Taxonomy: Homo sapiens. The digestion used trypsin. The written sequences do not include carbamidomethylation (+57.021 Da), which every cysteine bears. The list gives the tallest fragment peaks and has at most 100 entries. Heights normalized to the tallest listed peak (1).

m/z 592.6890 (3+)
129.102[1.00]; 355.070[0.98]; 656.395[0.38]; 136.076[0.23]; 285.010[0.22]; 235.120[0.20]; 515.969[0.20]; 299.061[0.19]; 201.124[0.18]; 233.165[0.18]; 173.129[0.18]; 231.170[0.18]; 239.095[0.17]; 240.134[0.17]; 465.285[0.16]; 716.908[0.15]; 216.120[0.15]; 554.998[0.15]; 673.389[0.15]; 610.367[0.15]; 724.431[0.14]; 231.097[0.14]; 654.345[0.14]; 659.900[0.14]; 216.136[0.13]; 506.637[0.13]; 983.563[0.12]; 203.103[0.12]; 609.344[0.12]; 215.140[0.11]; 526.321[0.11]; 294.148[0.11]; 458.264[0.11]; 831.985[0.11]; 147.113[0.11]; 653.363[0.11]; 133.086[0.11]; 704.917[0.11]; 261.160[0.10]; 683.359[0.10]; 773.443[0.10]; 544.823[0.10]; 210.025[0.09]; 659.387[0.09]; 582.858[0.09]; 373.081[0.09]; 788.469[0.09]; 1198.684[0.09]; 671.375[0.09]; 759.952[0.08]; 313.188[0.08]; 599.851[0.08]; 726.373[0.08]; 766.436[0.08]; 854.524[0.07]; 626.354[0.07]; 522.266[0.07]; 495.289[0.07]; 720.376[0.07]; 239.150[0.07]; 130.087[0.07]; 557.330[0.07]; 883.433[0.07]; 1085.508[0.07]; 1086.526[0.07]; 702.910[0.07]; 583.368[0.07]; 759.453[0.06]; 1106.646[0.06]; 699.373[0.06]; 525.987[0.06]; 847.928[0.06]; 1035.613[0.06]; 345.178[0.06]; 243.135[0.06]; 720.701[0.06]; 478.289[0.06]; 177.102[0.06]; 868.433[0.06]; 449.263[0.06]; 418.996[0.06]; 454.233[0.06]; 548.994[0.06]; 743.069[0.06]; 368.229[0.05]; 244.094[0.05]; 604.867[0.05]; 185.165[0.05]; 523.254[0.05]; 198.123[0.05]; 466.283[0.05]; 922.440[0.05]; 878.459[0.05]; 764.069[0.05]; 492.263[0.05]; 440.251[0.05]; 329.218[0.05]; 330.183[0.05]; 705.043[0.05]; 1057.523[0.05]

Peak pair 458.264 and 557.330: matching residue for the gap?
That is a gap of 99.066, so it matches valine (V) (residue mass 99.068).

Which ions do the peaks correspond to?
- y2, 231.170
- y3, 368.229
- y4, 465.285
- y9, 1035.613
- y10, 1106.646
- y11^2+, 610.367
- y12^2+, 659.900
- y13^2+, 724.431
- y14^2+, 788.469
- y14^3+, 525.987
- y15^2+, 831.985
- y15^3+, 554.998
- b2, 201.124
- b3, 329.218
- b4, 458.264
- b5, 557.330
- b10^2+, 526.321
- b11^2+, 582.858
- b12^2+, 656.395
- b13^2+, 704.917
- b14^2+, 773.443
- b4-H2O, 440.251
- a2, 173.129
- int SKE, 345.178

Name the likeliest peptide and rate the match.
ISKEVLAGRPLFPHVL
P(correct): 99%